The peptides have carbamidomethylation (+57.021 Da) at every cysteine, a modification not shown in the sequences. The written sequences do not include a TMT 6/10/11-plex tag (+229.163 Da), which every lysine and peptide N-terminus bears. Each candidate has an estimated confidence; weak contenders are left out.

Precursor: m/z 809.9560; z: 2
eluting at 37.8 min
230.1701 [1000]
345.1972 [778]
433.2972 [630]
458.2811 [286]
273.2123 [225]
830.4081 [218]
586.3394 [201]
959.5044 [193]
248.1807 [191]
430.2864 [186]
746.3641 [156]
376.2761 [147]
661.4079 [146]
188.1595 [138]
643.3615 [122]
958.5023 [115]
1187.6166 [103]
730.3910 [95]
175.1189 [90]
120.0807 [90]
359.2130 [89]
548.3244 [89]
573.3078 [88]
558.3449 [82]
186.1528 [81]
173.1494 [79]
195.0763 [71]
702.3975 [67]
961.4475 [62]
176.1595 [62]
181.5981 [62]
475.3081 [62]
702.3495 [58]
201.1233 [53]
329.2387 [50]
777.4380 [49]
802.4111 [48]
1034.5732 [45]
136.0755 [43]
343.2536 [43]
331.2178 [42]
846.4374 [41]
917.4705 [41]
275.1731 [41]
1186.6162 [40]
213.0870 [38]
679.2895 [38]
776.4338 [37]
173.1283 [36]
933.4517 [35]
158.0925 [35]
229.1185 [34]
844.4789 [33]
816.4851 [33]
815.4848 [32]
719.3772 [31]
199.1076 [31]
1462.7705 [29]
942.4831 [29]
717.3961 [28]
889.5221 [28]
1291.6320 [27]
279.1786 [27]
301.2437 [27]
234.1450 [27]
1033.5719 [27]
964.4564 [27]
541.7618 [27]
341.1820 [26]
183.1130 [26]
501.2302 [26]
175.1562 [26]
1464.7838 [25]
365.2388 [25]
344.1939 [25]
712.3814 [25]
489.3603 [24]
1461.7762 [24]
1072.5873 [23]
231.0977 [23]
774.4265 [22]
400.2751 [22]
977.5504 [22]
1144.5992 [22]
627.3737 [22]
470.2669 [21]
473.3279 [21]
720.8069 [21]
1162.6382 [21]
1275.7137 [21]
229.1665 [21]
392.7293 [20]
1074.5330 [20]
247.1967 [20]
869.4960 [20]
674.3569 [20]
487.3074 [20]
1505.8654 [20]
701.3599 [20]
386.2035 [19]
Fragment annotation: 376.2761 = y1 +K, 433.2972 = y2 +G, 548.3244 = y3 +D, 661.4079 = y4 +L, 776.4338 = y5 +D, 889.5221 = y6 +L, 1033.5719 = y8 +GS, 345.1972 = b1 +D, 458.2811 = b2 +L, 586.3394 = b3 +Q, 643.3615 = b4 +G, 730.3910 = b5 +S, 958.5023 = b7 +LD, 1186.6162 = b9 +LD, 1144.5992 = y9-NH3, 712.3814 = b5-H2O, 430.2864 = a2, 558.3449 = a3, 702.3975 = a5, 386.2035 = int. LQGS, 230.1701 = cleaved tag
Putative IDs: {"DLQGSLDLDGK": "99%"}
Molecular formula: C64[13C]8H121N15[15N]2O24; Monoisotopic mass: 1617.8979 Da; Error: -0.3 ppm; Intensity explained: 52%; Protein: Dedicator of cytokinesis 11 (Dock11, A0A0G2JV16); Location: 537-547; Species: Rattus norvegicus; Neutral mass: 1617.897 Da; Order not fixed by the main ion series: none

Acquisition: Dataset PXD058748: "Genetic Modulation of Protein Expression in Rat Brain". The sample is from Rattus norvegicus. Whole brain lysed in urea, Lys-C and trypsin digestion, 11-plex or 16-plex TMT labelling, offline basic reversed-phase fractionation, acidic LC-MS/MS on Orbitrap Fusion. Sample details: material: whole brain. The proteins had been digested by trypsin. Recorded with HCD fragmentation (instrument: Orbitrap Fusion).